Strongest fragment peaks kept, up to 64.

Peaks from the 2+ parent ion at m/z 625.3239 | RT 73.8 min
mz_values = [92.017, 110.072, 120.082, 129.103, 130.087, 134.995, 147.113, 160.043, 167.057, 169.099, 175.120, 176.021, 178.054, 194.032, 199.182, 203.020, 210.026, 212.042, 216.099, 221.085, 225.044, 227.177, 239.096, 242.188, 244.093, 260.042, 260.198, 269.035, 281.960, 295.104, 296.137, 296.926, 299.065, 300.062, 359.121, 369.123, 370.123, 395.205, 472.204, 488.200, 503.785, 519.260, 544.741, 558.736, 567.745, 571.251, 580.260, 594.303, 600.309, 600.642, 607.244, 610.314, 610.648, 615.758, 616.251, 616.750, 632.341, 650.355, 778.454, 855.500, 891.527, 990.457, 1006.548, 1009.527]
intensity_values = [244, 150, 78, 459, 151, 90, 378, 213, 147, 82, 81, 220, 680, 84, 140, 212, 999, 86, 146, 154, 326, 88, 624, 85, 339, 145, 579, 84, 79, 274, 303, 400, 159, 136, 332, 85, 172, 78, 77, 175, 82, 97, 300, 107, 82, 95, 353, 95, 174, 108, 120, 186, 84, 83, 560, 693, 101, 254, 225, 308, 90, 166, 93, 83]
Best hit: NEDIKGFADLK
Certainty: very strong
Runners-up: none close
PTMs: none; Elemental formula: C55H88N14O19; Precursor error: -1.4 ppm; Residues the ladder does not order: N1-E2, G6-D9
Matched peaks:
120.082: imm F
129.103: y1-H2O
130.087: y1-NH3
147.113: y1
216.099: a2
242.188: y2-H2O
244.093: b2
260.198: y2
359.121: b3
472.204: b4
503.785: y9^2
632.341: y6-H2O
650.355: y6
778.454: y7
891.527: y8
990.457: b9

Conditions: The protease here was trypsin. Mass spectrometer: Q Exactive.